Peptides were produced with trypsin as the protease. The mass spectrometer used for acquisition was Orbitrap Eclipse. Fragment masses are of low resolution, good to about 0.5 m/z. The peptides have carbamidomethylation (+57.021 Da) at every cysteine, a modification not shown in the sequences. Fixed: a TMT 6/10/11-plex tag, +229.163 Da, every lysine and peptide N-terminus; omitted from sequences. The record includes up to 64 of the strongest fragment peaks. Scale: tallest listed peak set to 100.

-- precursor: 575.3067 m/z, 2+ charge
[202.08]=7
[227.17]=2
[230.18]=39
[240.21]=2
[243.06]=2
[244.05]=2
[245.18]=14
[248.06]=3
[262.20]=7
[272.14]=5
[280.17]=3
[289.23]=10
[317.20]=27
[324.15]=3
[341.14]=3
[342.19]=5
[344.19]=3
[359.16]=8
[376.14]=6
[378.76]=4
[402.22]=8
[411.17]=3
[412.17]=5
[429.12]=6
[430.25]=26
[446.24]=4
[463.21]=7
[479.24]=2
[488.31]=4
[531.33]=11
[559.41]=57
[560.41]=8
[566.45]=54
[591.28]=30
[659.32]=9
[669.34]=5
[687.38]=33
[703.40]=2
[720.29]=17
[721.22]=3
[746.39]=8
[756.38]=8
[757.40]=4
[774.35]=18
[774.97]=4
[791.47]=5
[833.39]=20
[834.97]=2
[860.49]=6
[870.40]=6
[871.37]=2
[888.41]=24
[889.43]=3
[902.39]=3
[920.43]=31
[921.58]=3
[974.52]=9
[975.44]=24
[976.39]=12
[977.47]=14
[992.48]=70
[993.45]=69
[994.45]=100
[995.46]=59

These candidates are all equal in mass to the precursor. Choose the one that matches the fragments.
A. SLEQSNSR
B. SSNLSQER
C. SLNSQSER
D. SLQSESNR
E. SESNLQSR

Which one? A, SLEQSNSR. In terms of matched b and y ions, the counts are 13 for A, 4 for B, 5 for C, 8 for D and 6 for E.

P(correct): 0.99
Ions assigned: b3 = 559.41 | p-H2O++ = 566.45 | b4 = 687.38 | y5 = 591.28 | b1 = 317.20 | b2 = 430.25 | b6 = 888.41 | b7 = 975.44 | y7 = 833.39 | b5 = 774.35 | y6 = 720.29 | y2-NH3 = 245.18 | b7 isotope = 976.39 | a3 = 531.33 | a1 = 289.23 | y3-NH3 = 359.16 | a5 = 746.39 | b3 isotope = 560.41 | a2 = 402.22 | b5-H2O = 756.38 | y2 = 262.20 | y4 = 463.21 | a6 = 860.49 | y3 = 376.14 | b6-H2O = 870.40 | b2-H2O = 412.17 | b4-H2O = 669.34 | y4-NH3 = 446.24 | b6 isotope = 889.43 | y6 isotope = 721.22 | y2-H2O = 244.05